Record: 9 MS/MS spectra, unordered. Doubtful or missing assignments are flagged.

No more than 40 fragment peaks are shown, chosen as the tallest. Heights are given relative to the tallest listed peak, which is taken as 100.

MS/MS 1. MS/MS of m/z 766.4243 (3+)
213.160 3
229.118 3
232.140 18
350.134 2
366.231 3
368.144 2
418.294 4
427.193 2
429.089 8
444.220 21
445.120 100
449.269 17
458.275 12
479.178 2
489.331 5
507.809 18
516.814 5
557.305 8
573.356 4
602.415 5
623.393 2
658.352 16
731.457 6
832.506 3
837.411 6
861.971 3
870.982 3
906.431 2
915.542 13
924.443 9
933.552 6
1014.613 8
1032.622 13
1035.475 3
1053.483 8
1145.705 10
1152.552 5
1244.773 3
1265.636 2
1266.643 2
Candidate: no confident match

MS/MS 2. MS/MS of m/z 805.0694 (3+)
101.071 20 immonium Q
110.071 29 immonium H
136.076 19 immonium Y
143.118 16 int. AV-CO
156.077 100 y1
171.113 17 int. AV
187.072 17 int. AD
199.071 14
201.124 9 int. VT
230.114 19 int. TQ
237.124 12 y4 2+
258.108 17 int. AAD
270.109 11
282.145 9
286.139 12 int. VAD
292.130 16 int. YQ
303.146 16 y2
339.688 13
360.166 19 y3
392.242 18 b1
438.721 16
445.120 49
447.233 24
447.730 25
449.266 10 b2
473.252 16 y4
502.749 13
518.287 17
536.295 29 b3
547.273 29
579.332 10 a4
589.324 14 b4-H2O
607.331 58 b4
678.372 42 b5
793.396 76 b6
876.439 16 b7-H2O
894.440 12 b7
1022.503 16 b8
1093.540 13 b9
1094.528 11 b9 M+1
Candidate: [iTRAQ8plex]-SGSAADTQAVADAVTYQLGFH (confident)
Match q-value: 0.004
Stretches of unproven order: V10-Q17

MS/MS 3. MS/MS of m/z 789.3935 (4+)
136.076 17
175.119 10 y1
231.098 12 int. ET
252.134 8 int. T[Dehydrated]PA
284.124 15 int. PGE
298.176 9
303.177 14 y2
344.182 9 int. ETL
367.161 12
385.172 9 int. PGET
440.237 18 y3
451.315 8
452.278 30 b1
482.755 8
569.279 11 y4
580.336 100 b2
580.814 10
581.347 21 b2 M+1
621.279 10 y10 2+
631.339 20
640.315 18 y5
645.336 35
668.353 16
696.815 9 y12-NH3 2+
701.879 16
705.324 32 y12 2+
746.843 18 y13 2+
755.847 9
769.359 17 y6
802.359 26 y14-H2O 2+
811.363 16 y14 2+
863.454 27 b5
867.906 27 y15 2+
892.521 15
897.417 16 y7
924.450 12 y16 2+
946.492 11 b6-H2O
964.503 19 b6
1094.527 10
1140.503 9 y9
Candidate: [iTRAQ8plex]-FQPGETLTEILET[Dehydrated]PATNEQEAEHQR (tentative); or [iTRAQ8plex]-FQPGETLT[Dehydrated]EILETPATNEQEAEHQR (doubtful); or [iTRAQ8plex]-FQPGETLTEILE[Dehydrated]TPATNEQEAEHQR (doubtful)
The peaks do not settle the modification site.

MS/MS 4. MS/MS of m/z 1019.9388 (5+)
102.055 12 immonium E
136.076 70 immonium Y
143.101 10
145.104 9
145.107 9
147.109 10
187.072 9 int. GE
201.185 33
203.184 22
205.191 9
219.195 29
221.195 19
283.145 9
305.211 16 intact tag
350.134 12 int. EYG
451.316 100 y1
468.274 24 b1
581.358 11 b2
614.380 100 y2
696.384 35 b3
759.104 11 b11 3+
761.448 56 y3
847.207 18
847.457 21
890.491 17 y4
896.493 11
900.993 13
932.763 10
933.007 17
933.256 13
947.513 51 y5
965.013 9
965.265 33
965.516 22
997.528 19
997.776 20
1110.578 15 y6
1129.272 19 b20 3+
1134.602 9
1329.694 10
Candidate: [iTRAQ8plex]-YIDQEELNK[iTRAQ8plex]TK[iTRAQ8plex]PIW[Oxidation]TRNPDDITQEEYGEFYK[iTRAQ8plex] (doubtful); or [iTRAQ8plex]-YIDQEELNK[iTRAQ8plex]TK[iTRAQ8plex]P[Oxidation]IWTRNPDDITQEEYGEFYK[iTRAQ8plex] (doubtful); or [iTRAQ8plex]-YIDQEELNK[iTRAQ8plex]TK[iTRAQ8plex]PIWTRNP[Oxidation]DDITQEEYGEFYK[iTRAQ8plex] (doubtful)
The peaks do not settle the modification site.

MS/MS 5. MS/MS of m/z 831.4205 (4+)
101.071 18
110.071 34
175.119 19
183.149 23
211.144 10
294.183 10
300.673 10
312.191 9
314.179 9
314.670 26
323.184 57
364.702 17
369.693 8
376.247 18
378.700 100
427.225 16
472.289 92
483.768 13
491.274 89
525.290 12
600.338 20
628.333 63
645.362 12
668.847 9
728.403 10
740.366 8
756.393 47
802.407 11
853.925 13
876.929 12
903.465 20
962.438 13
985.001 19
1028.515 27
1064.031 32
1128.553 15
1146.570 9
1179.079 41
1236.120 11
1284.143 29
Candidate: unidentified

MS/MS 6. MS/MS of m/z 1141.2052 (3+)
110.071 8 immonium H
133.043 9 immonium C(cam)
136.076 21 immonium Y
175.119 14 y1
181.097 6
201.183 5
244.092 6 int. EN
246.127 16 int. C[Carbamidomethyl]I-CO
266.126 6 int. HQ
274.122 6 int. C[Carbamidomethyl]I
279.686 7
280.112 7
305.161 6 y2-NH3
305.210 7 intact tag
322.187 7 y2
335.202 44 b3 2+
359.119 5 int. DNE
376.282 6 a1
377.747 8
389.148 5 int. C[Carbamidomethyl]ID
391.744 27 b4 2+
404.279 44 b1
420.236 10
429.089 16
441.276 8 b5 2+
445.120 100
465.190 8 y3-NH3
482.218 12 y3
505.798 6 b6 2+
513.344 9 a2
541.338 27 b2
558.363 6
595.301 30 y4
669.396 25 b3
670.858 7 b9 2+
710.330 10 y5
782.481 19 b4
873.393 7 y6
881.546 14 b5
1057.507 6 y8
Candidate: [iTRAQ8plex]-VHQLVENTDETYC[Carbamidomethyl]IDNEALYDIC[Carbamidomethyl]FR (confident)
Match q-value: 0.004
Stretches of unproven order: N7-D9, E10-E17, A18-L19

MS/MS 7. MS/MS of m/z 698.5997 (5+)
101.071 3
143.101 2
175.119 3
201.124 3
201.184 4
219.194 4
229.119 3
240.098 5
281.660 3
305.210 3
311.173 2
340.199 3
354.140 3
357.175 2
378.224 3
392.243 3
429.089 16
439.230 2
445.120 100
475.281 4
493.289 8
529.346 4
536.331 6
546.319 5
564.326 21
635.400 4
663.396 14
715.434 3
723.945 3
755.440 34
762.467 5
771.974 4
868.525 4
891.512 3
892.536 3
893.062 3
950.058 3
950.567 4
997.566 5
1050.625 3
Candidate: none found

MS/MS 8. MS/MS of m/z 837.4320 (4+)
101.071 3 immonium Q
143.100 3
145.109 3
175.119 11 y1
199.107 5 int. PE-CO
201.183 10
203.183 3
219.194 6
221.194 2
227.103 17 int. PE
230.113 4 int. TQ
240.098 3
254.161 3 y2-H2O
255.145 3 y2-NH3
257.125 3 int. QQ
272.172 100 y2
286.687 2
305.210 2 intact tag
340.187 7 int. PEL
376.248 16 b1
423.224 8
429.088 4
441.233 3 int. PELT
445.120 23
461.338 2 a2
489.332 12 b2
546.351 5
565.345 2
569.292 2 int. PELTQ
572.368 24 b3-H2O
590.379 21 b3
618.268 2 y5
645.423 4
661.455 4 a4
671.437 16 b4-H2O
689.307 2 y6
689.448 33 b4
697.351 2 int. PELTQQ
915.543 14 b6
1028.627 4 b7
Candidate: [iTRAQ8plex]-ALTVPELTQQVFDAK[iTRAQ8plex]NM[Dioxidation]MAAC[Carbamidomethyl]DPR (doubtful); or [iTRAQ8plex]-ALTVPELTQQVFDAK[iTRAQ8plex]NMM[Dioxidation]AAC[Carbamidomethyl]DPR (doubtful); or [iTRAQ8plex]-ALTVPELTQQMFDAK[iTRAQ8plex]NMMAAC[Carbamidomethyl]DPR (doubtful)

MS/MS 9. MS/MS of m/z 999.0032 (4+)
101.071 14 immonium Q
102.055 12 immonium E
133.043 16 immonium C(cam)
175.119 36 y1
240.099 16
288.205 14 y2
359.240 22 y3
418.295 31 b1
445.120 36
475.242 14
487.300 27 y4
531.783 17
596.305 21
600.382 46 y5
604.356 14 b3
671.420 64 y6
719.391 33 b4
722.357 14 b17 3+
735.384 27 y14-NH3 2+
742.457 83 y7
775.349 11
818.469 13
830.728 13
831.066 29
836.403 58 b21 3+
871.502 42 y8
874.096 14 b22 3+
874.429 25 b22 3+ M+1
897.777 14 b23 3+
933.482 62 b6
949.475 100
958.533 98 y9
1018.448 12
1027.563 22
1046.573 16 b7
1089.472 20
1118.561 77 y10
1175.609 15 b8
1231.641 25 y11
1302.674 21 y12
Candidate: [iTRAQ8plex]-LADDVDLEQVANETHGH[Oxidation]VGADLAALC[Carbamidomethyl]SEAALQAIR (doubtful); or [iTRAQ8plex]-LADDVDLEQVANETH[Oxidation]GHVGADLAALC[Carbamidomethyl]SEAALQAIR (doubtful)
The peaks do not settle the modification site.

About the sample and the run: The sample was obtained from Rattus rattus. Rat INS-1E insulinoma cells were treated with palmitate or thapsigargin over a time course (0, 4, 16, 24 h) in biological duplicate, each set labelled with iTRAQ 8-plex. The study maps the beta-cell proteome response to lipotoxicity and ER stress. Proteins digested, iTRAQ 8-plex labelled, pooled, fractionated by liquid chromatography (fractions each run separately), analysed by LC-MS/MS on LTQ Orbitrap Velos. Digestion protease: trypsin. These are HCD spectra acquired on LTQ Orbitrap Velos.